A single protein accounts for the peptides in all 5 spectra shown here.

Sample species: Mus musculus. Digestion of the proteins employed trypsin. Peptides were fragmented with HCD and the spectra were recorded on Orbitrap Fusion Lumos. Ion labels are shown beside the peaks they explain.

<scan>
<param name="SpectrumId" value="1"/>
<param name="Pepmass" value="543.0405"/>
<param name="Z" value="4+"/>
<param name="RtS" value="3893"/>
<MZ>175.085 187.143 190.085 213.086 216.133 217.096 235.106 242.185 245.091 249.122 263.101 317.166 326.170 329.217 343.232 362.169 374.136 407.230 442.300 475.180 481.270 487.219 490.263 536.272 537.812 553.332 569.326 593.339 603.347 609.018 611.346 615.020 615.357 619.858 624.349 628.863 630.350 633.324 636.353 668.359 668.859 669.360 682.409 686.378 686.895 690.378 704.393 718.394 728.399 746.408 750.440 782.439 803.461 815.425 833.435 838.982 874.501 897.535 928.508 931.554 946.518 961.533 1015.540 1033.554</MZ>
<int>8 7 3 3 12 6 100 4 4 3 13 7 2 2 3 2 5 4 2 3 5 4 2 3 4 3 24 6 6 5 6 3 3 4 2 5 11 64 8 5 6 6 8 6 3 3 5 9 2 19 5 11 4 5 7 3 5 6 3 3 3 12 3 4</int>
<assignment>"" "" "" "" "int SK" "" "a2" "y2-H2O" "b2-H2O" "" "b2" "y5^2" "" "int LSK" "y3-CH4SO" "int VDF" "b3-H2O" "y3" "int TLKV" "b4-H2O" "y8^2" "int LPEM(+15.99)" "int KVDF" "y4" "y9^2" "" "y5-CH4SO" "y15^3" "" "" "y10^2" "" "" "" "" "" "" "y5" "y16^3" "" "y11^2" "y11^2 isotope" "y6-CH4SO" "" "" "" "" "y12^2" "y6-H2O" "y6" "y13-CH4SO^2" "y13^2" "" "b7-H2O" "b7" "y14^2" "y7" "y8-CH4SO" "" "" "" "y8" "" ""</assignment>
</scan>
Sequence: DFETLKVDFLSKLPEM(+15.99)LK 0.99

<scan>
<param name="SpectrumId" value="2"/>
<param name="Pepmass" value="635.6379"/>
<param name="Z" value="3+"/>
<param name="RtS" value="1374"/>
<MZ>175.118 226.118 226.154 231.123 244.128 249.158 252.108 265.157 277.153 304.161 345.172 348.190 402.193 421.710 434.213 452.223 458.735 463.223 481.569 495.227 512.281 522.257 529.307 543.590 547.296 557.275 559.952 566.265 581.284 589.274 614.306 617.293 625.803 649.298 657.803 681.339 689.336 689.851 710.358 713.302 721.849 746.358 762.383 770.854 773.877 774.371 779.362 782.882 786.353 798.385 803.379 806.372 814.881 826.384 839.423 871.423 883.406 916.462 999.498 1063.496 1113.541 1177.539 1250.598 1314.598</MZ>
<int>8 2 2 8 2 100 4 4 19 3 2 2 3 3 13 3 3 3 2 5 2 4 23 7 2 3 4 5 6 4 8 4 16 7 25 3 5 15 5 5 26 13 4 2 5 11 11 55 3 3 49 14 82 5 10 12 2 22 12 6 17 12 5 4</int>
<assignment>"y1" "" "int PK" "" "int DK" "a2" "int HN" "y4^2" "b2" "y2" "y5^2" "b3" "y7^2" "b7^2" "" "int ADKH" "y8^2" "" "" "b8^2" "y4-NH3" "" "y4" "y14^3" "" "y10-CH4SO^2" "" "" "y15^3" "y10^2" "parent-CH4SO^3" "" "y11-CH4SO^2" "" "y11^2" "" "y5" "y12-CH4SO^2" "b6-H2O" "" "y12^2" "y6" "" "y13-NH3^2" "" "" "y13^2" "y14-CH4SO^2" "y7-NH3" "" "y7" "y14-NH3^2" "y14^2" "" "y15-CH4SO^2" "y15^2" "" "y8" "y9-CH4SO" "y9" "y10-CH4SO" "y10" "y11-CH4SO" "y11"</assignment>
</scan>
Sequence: YIADKHNM(+15.99)LGGC(+57.02)PKER 0.99

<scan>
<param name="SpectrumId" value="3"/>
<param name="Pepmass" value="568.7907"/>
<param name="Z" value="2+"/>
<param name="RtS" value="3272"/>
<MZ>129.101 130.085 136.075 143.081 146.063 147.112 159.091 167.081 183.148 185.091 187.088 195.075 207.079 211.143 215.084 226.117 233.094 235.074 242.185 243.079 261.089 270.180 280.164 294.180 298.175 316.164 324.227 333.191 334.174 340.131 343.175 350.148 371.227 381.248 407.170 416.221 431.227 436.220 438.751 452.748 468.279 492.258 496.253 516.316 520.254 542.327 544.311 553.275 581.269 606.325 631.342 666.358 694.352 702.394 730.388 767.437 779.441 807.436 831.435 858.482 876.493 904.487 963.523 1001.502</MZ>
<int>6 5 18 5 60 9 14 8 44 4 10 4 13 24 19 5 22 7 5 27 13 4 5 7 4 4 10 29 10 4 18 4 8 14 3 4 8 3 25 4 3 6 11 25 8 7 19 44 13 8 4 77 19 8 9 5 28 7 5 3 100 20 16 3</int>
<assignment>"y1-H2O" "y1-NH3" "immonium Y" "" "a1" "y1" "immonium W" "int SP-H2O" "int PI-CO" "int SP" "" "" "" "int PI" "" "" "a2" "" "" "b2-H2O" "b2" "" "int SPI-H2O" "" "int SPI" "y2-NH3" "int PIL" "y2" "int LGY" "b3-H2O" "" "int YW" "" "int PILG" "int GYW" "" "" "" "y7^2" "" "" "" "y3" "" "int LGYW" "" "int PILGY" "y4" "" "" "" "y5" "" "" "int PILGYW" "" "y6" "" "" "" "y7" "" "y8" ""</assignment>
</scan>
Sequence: (+42.01)-MSPILGYWK 0.99

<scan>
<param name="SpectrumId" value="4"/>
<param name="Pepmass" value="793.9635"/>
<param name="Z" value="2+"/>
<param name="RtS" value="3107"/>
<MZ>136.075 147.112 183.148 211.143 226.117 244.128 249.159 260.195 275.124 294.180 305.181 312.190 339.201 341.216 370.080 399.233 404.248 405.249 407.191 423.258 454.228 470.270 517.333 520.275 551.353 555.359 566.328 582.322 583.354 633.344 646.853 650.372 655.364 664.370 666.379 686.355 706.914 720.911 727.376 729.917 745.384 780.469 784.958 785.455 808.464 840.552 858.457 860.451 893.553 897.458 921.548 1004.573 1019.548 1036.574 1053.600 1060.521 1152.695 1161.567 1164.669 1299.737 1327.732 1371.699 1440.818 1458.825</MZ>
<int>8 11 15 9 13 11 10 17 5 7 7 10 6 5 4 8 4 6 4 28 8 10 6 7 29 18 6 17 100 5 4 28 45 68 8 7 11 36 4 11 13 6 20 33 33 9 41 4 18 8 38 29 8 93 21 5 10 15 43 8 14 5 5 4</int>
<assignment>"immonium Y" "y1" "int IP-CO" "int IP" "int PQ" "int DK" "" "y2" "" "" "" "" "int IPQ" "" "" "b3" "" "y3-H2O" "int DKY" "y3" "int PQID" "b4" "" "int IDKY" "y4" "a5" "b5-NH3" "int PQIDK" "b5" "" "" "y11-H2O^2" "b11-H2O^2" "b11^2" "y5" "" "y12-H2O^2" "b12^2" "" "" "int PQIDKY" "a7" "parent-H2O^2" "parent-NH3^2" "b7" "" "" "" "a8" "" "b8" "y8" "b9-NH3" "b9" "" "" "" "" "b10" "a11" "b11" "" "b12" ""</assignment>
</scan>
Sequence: RIEAIPQIDKYLK 0.99

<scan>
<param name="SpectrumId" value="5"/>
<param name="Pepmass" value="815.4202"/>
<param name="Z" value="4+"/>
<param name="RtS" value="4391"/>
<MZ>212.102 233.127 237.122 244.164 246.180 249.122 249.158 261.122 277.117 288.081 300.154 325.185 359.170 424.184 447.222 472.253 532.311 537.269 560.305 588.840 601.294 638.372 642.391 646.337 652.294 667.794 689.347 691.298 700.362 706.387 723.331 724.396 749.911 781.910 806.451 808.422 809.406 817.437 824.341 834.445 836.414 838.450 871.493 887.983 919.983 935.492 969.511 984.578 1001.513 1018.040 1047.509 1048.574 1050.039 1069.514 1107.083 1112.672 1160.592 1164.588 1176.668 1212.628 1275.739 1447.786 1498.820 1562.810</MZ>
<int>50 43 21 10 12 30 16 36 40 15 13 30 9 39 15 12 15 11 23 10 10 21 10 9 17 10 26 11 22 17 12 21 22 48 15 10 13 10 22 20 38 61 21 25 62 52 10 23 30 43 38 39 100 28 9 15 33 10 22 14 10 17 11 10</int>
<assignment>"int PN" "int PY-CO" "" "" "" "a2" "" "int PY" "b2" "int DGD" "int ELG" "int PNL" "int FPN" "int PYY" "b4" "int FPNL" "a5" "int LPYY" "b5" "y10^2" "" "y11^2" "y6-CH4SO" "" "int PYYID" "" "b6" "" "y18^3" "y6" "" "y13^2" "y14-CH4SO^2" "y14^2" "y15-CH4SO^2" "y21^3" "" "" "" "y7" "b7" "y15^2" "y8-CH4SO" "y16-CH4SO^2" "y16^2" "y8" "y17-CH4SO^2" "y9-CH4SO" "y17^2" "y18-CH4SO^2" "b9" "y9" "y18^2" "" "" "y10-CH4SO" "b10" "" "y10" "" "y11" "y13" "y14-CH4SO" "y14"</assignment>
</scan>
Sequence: FELGLEFPNLPYYIDGDVKLTQSM(+15.99)AIIR 0.99

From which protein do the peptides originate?
Glutathione S-transferase class-mu 26 kDa isozyme (P08515, Schistosoma japonicum).

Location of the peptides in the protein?
MSPILGYWK (1-9), FELGLEFPNLPYYIDGDVKLTQSMAIIR (46-73), YIADKHNMLGGCPKER (74-89), DFETLKVDFLSKLPEMLK (114-131), RIEAIPQIDKYLK (182-194).

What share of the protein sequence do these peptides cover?
39% coverage, from 84 of 218 residues.